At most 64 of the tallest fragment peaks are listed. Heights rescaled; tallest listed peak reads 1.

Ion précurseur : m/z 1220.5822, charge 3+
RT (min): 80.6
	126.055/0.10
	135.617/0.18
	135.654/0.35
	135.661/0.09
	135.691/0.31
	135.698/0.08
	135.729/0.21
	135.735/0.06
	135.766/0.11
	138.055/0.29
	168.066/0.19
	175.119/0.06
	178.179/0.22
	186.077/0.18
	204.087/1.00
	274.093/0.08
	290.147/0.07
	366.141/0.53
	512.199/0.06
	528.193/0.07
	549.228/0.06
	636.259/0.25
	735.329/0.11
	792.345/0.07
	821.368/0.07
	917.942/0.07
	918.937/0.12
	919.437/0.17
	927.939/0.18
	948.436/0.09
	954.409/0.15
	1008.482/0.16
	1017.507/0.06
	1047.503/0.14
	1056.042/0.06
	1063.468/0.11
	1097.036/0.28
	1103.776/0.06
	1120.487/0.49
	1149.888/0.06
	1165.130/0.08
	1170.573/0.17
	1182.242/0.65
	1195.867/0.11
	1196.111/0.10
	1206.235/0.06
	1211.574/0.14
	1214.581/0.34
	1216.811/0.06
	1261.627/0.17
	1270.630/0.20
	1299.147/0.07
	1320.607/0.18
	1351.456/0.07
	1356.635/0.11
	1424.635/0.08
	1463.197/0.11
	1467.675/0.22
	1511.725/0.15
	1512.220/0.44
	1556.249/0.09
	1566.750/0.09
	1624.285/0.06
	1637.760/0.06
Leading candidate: DPSIHSVNVFQGHTDTVTSAVFTVGDNVVSGSDDR
Confidence: highly likely, 90%
Precursor error: +3.1 ppm
Explained intensity: 44%
Cleavages seen: 17 of 34
Precursor neutral mass: 3658.725 Da
Fragment assignments: 175.119: y1 | 290.147: y2 | 549.228: y5 | 636.259: y6 | 735.329: y7 | 917.942: b17(2+) | 948.436: y9 | 1047.503: b20(2+) | 1063.468: y10 | 1097.036: b21(2+) | 1120.487: y11 | 1149.888: y33(3+) | 1170.573: b22(2+) | 1182.242: y34(3+) | 1214.581: p-H2O(3+) | 1261.627: b24-H2O(2+) | 1270.630: b24(2+) | 1299.147: b25(2+) | 1320.607: y13 | 1356.635: b26(2+) | 1463.197: b28(2+) | 1467.675: y14 | 1512.220: y29(2+) | 1556.249: b30(2+) | 1566.750: y15 | 1624.285: y31(2+) | 1637.760: y16

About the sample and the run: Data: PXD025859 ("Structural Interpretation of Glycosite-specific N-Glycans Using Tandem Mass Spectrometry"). Sample details: organism: Mus musculus; material: brain; treatment: untreated; extract: MAX glycopeptide enrichment. Protein cleavage by trypsin. Run on Orbitrap Fusion Lumos, fragmented with HCD.